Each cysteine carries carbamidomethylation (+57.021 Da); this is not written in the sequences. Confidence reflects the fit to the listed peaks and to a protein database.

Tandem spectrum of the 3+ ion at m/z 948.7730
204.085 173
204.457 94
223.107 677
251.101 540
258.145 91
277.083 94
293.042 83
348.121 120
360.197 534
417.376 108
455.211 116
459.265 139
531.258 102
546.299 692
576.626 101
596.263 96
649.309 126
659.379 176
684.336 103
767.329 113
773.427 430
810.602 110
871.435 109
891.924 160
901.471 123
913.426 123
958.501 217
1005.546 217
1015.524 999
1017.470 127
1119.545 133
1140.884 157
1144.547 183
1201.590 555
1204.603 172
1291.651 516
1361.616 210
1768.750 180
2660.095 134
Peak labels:
1015.524,y10
546.299,y5
223.107,a2
1201.590,y12
251.101,b2
360.197,y3
773.427,y7
958.501,y9
1361.616,y13
1768.750,y16
659.379,y6
459.265,y4
649.309,b6
Hits: {"SYVEGLADKLDYECGEGGQNLSVGQR": "secure, 99%"}
Modifications: only the fixed ones | Molecular formula: C119H186N34O45S | Calculated mass: 2843.3032 Da | Precursor mass error: -2.1 ppm | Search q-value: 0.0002 | From protein: ABC-type glutathione-S-conjugate transporter (MEDL_3617, A0A8S3PYI9) | Species: Mytilus edulis | Measured neutral mass: 2843.297 Da

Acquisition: The biological material was derived from Mytilus edulis. The study tests how isolated mitochondria of the blue mussel respond to acute hypoxia-reoxygenation stress (10 min anoxia then 15 min reoxygenation) compared with normoxic controls. Enriched mitochondrial phosphoproteins were analysed by label-free LC-MS/MS in five biological replicates per condition. Sample conditions: material: digestive gland mitochondria; extract: phosphoprotein enrichment; treatment: normoxic control. Digestion enzyme: trypsin. Acquired on Q Exactive.